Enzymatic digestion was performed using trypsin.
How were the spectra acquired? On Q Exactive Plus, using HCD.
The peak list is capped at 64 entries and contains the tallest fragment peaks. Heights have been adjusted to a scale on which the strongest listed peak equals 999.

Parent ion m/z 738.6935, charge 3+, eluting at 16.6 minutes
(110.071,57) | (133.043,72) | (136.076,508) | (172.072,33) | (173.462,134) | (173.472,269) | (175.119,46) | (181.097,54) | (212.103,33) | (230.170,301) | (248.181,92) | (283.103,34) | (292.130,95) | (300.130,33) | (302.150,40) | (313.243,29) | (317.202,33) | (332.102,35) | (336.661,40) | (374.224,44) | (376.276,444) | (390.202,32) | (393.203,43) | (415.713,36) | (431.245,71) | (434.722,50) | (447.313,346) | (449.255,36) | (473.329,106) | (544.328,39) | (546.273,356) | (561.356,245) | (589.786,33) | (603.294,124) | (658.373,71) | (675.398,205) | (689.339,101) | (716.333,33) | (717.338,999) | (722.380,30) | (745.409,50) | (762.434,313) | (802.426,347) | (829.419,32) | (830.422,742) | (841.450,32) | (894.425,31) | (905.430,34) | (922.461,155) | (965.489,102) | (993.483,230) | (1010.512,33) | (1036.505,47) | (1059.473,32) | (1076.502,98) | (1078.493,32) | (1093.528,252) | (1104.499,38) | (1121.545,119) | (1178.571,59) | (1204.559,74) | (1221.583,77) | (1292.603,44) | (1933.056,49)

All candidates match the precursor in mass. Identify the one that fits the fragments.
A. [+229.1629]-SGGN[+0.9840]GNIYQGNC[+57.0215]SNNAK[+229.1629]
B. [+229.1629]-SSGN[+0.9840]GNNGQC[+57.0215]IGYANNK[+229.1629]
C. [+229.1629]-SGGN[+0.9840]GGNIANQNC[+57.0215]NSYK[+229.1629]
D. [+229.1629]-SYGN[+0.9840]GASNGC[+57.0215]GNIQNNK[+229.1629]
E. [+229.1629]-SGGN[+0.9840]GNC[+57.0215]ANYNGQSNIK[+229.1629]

A.

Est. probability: 99%
Marked peaks:
| m/z | ion |
|---|---|
| 376.276 | y1 |
| 447.313 | y2 |
| 561.356 | y3 |
| 675.398 | y4 |
| 762.434 | y5 |
| 922.461 | y6 |
| 1036.505 | y7 |
| 1093.528 | y8 |
| 1221.583 | y9 |
| 317.202 | b1 |
| 374.224 | b2 |
| 431.245 | b3 |
| 546.273 | b4 |
| 603.294 | b5 |
| 717.338 | b6 |
| 830.422 | b7 |
| 993.483 | b8 |
| 1121.545 | b9 |
| 1178.571 | b10 |
| 1292.603 | b11 |
| 544.328 | y3-NH3 |
| 658.373 | y4-NH3 |
| 745.409 | y5-NH3 |
| 905.430 | y6-NH3 |
| 1076.502 | y8-NH3 |
| 1204.559 | y9-NH3 |
| 689.339 | a6 |
| 802.426 | a7 |
| 965.489 | a8 |
| 172.072 | int(GN) |
| 292.130 | int(YQ) |
| 300.130 | int(QGN) |
| 332.102 | int(GNC[+57.0215]) |
| 133.043 | immonium C(cam) |
| 136.076 | immonium Y |
| 230.170 | tag ion |